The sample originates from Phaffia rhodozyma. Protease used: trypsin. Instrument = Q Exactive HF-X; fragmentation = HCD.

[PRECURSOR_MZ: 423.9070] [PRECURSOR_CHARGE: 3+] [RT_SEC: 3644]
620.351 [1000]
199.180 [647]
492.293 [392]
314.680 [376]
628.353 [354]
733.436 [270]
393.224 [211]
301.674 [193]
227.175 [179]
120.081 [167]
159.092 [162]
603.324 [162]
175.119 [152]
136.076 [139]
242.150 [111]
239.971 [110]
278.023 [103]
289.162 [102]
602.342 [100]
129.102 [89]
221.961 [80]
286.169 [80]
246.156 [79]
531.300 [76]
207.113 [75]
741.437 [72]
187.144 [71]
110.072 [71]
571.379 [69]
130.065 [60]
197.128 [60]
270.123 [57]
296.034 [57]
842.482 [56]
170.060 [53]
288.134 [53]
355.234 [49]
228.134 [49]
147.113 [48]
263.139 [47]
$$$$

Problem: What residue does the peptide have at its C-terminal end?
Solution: Residue: arginine (R).

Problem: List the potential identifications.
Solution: AGLWTLPK(gg)GGR
Match confidence: very high, 99%
Competing matches: none close

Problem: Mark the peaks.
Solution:
imm. W: 159.092
y1+: 175.119
b3+: 242.150
y3+: 289.162
y5++: 314.680
y4+: 531.300
y5+: 628.353
y6+: 741.437
y7+: 842.482
Probable second peptide in the scan: ILQVFAR/2 at m/z 423.76, with b2+ 227.175, y2+ 246.156, b3+ 355.234, y3+ 393.224, y4+ 492.293, y5+ 620.351, y6+ 733.436